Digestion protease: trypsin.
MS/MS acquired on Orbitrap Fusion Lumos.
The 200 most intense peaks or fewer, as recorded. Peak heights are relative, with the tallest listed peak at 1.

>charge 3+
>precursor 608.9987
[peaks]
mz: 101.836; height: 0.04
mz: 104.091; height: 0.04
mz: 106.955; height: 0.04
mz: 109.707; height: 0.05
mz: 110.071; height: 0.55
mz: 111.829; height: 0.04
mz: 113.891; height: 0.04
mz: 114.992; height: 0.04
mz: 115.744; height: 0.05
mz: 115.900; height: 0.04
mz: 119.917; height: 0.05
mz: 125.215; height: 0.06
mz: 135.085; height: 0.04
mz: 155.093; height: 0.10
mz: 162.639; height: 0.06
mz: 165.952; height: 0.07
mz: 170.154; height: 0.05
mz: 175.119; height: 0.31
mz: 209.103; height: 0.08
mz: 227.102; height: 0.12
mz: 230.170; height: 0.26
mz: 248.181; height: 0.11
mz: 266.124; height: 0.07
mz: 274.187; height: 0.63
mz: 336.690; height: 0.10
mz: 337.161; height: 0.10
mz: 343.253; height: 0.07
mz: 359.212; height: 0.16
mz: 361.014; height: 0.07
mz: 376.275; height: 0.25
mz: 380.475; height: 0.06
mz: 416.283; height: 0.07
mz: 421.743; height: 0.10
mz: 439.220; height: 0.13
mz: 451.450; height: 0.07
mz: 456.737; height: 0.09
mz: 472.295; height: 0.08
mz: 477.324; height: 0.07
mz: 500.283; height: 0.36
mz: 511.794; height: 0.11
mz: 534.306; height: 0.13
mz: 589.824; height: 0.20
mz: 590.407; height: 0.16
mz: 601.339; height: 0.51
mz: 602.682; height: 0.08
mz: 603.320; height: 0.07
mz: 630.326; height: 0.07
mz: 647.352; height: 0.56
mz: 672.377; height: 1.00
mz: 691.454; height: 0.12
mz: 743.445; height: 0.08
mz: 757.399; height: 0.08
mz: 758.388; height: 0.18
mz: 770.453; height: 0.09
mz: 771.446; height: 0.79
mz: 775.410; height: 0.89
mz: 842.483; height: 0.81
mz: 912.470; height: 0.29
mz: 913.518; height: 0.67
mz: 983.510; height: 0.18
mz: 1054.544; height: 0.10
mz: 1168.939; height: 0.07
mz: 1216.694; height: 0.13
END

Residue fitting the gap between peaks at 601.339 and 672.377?
The gap comes to 71.038. The residue that fits is alanine (A), residue mass 71.037.

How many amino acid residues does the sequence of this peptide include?
Number of residues: 14.

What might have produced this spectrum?
- [TMT6plex]-ELEAVAAHQFPEVR - almost certain, 99%

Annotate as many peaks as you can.
110.07 imm H; 175.12 y1; 209.10 AH internal; 227.10 PE internal; 230.17 whole tag; 266.12 HQ internal; 274.19 y2; 337.16 AHQ internal; 359.21 b1; 456.74 y7(2+); 472.30 b2; 500.28 y4; 589.82 b9(2+); 601.34 b3; 603.32 parent-NH3(3+); 630.33 y5-NH3; 647.35 y5; 672.38 b4; 757.40 y6-H2O; 758.39 y6-NH3; 771.45 b5; 775.41 y6; 842.48 b6; 912.47 y7; 913.52 b7; 983.51 y8; 1054.54 y9

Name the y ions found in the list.
y1, y2, y4, y5, y6, y7, y8 and y9.

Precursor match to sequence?
The error is +0.5 ppm relative to the theoretical m/z of 608.9984.

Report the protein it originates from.
BOS complex subunit NCLN (NCLN, A0A8I3NGV2), residues 340 to 353.

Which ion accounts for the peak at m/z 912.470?
It is y7 at m/z 912.470: the last 7 residues (HQFPEVR), charge 1+.